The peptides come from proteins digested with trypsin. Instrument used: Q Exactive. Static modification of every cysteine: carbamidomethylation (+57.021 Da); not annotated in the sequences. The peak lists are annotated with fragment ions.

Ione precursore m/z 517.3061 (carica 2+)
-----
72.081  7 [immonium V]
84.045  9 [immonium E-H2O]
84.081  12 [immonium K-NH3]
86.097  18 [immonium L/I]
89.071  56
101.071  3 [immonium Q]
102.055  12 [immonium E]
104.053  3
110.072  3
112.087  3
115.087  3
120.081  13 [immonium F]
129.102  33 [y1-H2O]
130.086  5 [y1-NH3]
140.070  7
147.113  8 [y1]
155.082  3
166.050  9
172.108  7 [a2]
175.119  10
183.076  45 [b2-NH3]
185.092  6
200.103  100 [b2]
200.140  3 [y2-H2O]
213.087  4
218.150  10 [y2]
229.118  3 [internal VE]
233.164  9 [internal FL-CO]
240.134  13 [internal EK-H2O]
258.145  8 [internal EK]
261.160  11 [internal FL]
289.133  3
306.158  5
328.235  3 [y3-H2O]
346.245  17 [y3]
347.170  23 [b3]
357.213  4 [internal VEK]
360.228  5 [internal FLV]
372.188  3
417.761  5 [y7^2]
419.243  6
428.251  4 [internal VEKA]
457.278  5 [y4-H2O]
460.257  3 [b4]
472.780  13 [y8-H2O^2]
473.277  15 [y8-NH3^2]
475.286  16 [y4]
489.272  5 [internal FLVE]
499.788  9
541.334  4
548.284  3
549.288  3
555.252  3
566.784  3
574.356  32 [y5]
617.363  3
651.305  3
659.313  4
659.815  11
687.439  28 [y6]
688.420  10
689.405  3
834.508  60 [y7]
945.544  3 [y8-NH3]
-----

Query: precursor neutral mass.
1032.598 Da, obtained as 2 × (m/z − 1.00728).

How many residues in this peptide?
9 amino acid residues.

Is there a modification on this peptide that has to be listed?
No, none to report.

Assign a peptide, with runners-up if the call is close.
* AQFLVEKAK (confident, 99%)